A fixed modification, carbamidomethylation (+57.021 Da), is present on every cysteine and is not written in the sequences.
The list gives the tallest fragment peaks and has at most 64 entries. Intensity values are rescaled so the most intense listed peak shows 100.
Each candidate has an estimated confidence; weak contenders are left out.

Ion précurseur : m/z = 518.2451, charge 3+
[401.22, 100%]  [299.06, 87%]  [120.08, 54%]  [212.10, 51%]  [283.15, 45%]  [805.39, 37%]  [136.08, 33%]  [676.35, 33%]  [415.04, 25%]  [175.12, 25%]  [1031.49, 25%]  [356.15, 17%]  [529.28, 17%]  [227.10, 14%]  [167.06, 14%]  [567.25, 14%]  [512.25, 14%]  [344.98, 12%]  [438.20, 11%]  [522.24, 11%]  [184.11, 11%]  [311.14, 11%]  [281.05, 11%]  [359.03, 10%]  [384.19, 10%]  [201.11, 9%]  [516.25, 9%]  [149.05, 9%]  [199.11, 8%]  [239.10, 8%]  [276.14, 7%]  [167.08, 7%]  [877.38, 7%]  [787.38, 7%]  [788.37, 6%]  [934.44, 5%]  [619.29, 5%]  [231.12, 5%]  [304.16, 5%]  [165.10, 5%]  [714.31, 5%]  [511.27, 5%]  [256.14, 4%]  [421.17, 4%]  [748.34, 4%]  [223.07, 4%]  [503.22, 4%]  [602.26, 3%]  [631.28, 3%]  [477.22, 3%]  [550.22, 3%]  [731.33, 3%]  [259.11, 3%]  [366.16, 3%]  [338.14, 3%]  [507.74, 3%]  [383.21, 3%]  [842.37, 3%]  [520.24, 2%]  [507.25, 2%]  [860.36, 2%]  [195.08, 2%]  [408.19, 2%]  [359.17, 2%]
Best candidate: YFPNPEEFQPER
Confidence in the match: 99%
Competing matches: none close
Chemical formula: C72H97N17O22; Calculated mass: 1551.6994 Da; Error: +9.0 ppm; Explained intensity: 74%; Species: Homo sapiens; Precursor neutral mass: 1551.713 Da; Stretches of unproven order: Y1-F2
Annotation: 120.08 F immonium | 136.08 Y immonium | 175.12 y1 | 184.11 int. PN-CO | 199.11 int. PE-CO | 201.11 y3(2+) | 212.10 int. PN | 227.10 int. PE | 256.14 y4-H2O(2+) | 276.14 int. FQ | 283.15 a2 | 304.16 y2 | 311.14 b2 | 338.14 int. PEE-H2O | 356.15 int. PEE | 359.17 int. FPN | 383.21 y3-H2O | 384.19 y3-NH3 | 401.22 y3 | 408.19 b3 | 438.20 int. PNPE | 503.22 int. PEEF | 507.25 y8-H2O(2+) | 507.74 y8-H2O(2+) 13C | 511.27 y4-H2O | 512.25 y4-NH3 | 516.25 y8(2+) | 522.24 b4 | 529.28 y4 | 567.25 int. PNPEE | 602.26 b5-NH3 | 619.29 b5 | 631.28 int. PEEFQ | 676.35 y5 | 714.31 int. PNPEEF | 748.34 b6 | 787.38 y6-H2O | 788.37 y6-NH3 | 805.39 y6 | 877.38 b7 | 934.44 y7 | 1031.49 y8

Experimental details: The sample was taken from Homo sapiens. Proteins were proteolysed with trypsin. Dissociation method: HCD.